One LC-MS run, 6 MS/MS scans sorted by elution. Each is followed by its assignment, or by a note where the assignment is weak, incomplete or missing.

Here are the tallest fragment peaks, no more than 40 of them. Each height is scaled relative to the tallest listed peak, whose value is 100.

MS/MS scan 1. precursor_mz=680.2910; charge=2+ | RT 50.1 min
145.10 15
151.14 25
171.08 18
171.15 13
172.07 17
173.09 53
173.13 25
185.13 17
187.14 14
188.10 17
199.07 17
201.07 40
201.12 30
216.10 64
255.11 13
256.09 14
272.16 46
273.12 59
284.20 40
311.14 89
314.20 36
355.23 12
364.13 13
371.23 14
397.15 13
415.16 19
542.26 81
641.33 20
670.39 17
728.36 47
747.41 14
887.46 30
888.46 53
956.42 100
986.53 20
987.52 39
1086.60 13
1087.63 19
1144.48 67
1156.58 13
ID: TNGMC[+125.0477]SVC[+125.0477]YK[+4.0251] (fairly high, 90%)
Explained peaks:
y(1)	151.14
int(NG)	172.07
a(2)	188.10
b(2)-NH3	199.07
b(2)	216.10
b(3)-H2O	255.11
b(3)-NH3	256.09
b(3)	273.12
y(2)	314.20
int(C[+125.0477]SV-H2O)	397.15
int(C[+125.0477]SV)	415.16
y(3)	542.26
y(4)	641.33
y(5)	728.36
y(6)	956.42
y(8)	1144.48

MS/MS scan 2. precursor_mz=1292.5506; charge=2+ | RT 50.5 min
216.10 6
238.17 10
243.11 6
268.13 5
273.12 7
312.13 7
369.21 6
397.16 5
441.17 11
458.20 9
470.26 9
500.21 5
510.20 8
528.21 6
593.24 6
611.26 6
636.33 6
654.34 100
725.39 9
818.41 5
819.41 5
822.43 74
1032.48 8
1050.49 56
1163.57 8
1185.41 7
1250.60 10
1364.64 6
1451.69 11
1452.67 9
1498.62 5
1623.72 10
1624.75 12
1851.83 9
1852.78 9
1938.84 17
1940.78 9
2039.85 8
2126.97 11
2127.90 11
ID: GGAGNTSTSC[+125.0477]GDSNSIC[+125.0477]PAPSTMSK[+4.0251] (fairly high, 90%)
Explained peaks:
int(NT)	216.10
y(2)	238.17
b(4)	243.11
int(GNT)	273.12
y(3)	369.21
int(C[+125.0477]PA)	397.16
b(6)-NH3	441.17
b(6)	458.20
y(4)	470.26
b(7)-NH3	528.21
y(6)-H2O	636.33
y(6)	654.34
y(7)	725.39
y(8)	822.43
y(9)-H2O	1032.48
y(9)	1050.49
y(10)	1163.57
y(11)	1250.60
y(12)	1364.64
y(13)	1451.69
y(15)	1623.72
y(17)	1938.84
y(18)	2039.85

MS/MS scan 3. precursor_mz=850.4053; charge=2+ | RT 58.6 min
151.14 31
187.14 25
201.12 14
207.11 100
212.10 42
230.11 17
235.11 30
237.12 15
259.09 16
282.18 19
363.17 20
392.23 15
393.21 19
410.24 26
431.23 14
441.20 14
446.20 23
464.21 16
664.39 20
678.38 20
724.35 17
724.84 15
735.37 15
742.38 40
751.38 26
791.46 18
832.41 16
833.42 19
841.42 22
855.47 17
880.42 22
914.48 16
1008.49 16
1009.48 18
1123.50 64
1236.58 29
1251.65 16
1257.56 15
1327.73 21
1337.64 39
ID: SFQTLDQEC[+125.0477]IQMK[+4.0251] (fairly high, 90%)
Explained peaks:
y(1)	151.14
a(2)	207.11
int(QT-H2O)	212.10
int(QT)	230.11
b(2)	235.11
y(2)	282.18
b(3)	363.17
y(3)-H2O	392.23
y(3)-NH3	393.21
y(3)	410.24
b(4)-H2O	446.20
b(4)	464.21
y(11)-H2O^2	724.35
y(11)-NH3^2	724.84
y(5)	751.38
y(6)	880.42
y(7)	1008.49
y(8)	1123.50
y(9)	1236.58
y(10)	1337.64

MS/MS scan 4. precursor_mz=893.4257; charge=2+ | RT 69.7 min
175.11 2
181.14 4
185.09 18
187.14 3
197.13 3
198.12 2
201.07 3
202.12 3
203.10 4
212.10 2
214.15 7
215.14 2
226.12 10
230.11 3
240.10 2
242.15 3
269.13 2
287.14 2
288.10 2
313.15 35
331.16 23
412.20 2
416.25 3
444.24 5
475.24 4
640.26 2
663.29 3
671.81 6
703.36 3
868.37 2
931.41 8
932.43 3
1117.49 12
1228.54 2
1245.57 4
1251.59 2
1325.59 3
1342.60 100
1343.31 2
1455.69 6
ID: TTQIPQWC[+125.0477]VEYMR[+6.0201] (fairly high, 90%)
Explained peaks:
a(2)	175.11
y(1)	181.14
b(2)-H2O	185.09
int(PQ-CO)	198.12
int(TQ-CO)	202.12
b(2)	203.10
int(TQ-H2O)	212.10
int(QI-CO)	214.15
int(PQ)	226.12
int(TQ)	230.11
int(QI)	242.15
b(3)-H2O	313.15
b(3)	331.16
int(PQW)	412.20
a(4)	416.25
b(4)	444.24
y(3)	475.24
int(PQWC[+125.0477])	640.26
y(9)-NH3^2	663.29
y(9)^2	671.81
y(5)	703.36
int(PQWC[+125.0477]VE)	868.37
y(6)	931.41
y(7)	1117.49
y(8)-NH3	1228.54
y(9)-NH3	1325.59
y(9)	1342.60
y(10)	1455.69

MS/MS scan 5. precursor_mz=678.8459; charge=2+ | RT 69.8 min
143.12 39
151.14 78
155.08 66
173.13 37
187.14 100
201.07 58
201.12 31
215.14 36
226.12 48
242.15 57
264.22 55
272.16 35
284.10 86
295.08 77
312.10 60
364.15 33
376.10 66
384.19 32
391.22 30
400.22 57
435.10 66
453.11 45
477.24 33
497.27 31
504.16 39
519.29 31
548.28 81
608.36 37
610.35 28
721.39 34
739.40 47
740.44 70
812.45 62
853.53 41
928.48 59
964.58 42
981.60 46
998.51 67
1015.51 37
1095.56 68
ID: C[+125.0477]M[+15.9949]QLTDFILK[+4.0251] (medium, 75%)
Explained peaks:
y(1)	151.14
a(1)	201.07
y(2)	264.22
b(2)-CH4SO	312.10
int(TDF)	364.15
b(2)	376.10
int(LTDF)	477.24
b(3)	504.16
y(6)	740.44
y(7)	853.53
y(8)	981.60

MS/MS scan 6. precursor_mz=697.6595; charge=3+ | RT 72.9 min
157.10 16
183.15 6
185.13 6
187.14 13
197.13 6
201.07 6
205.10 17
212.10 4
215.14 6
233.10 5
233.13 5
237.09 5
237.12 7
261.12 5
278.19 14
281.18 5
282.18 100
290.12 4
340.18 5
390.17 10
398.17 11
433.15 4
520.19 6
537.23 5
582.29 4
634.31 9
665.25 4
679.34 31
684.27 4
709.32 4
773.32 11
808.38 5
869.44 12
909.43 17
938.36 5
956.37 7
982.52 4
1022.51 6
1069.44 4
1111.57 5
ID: TMGFC[+125.0477]YQILTEPNADPR[+10.0083] (fairly high, 90%)
Explained peaks:
y(1)	185.13
int(LT-CO)	187.14
int(LT-H2O)	197.13
a(2)	205.10
int(PN)	212.10
int(LT)	215.14
b(2)	233.10
y(2)	282.18
b(3)	290.12
int(PNAD)	398.17
int(GFC[+125.0477])	433.15
int(C[+125.0477]YQ)	520.19
y(5)	582.29
b(5)	665.25
y(6)	679.34
y(7)	808.38
y(8)	909.43
b(7)-H2O	938.36
b(7)	956.37
y(9)	1022.51

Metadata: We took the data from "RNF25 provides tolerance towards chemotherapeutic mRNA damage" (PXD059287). Species of origin: Homo sapiens. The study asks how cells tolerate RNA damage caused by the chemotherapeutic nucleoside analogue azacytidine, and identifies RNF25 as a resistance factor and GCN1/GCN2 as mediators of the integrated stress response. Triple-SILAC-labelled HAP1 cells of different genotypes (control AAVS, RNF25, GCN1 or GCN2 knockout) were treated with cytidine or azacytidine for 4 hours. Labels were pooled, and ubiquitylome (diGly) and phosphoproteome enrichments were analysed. Conditions of this sample: strain: HAP1; material: cells; dose: 5 µM; time: 4 hours; extract: diGly (ubiquitin remnant) peptide enrichment. The proteins underwent trypsin digestion. Data were collected with HCD fragmentation on Q Exactive Plus.